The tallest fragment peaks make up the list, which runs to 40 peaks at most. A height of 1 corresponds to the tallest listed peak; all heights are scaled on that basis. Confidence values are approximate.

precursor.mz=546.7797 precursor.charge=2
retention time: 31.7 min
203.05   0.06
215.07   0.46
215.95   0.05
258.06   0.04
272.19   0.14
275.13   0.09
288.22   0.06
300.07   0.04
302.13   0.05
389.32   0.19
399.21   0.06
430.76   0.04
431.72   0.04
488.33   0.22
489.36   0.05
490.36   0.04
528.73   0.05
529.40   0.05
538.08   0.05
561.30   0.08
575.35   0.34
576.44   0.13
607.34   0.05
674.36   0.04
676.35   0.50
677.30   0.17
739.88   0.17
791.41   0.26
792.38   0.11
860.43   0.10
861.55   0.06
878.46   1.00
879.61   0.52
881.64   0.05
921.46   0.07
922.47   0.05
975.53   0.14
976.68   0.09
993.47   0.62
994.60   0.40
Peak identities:
  288.22 y2 +IR
  389.32 y3 +T
  488.33 y4 +V
  575.35 y5 +S
  676.35 y6 +T
  791.41 y7 +D
  878.46 y8 +S
  993.47 y9 +D
  215.07 b2 +VD
  302.13 b3 +S
  860.43 y8-18
  430.76 y8-18(2+)
  975.53 y9-18
  399.21 b4-18
  489.36 y4 isotope
  576.44 y5 isotope
  677.30 y6 isotope
  792.38 y7 isotope
  861.55 y8-18 isotope
  879.61 y8 isotope
  976.68 y9-18 isotope
  994.60 y9 isotope
Proposed sequence: VDSDTSVTIR
Estimated confidence: 99%
Mods: none
Elemental formula: C44H77N13O19
Error: -0.9 ppm
Explained intensity: 83%
Cleavages seen: 8 of 9
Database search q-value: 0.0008
Neutral mass: 1091.545 Da
Specificity: one end was not made by the enzyme

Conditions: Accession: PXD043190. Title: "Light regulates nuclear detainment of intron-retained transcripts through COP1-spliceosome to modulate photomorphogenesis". The biological material was derived from Arabidopsis thaliana. The sample: genotype: DCS5 overexpression (YFP tag); treatment: immunoprecipitation bait DCS5 (YFP tag). The sample was digested using trypsin. MS instrument: Orbitrap Fusion | fragmentation: HCD. Low-resolution MS/MS; allow 0.5 m/z on fragment masses.